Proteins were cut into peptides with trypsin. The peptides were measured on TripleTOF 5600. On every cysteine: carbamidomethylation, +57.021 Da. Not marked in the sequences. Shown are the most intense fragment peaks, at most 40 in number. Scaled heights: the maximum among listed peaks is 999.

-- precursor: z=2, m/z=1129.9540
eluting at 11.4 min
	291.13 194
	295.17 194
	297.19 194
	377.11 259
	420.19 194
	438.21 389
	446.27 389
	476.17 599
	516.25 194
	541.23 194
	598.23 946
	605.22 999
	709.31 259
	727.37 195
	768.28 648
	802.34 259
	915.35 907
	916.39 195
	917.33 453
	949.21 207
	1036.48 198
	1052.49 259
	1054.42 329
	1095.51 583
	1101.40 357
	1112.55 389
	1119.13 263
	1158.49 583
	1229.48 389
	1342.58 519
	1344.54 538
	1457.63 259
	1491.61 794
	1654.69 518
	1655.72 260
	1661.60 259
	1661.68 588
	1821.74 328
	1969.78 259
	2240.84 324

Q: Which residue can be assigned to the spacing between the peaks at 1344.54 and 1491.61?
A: Spacing 147.07 -> phenylalanine (F), residue mass 147.07.

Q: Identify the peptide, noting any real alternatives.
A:
* NDM(+15.99)VEYFGEQLDGFCFSAN, 99%

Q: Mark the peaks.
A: 291.13 is y3, 377.11 is b3, 420.19 is y4-H2O, 476.17 is b4, 541.23 is b5-CH4SO, 598.23 is y5, 605.22 is b5, 768.28 is b6, 915.35 is b7, 1101.40 is b9, 1158.49 is y10, 1229.48 is b10, 1342.58 is b11, 1344.54 is y12, 1491.61 is y13, 1654.69 is y14, 1661.68 is b14, 1821.74 is b15

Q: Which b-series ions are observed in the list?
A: b3, b4, b5, b6, b7, b9, b10, b11, b14 and b15.

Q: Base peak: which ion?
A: At m/z 605.22 the ion is b5, which denotes the first 5 residues (NDMVE), charge 1+.

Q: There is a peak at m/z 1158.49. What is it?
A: The annotation at m/z 1158.49 is y10, which stands for the last 10 residues (QLDGFCFSAN), charge 1+.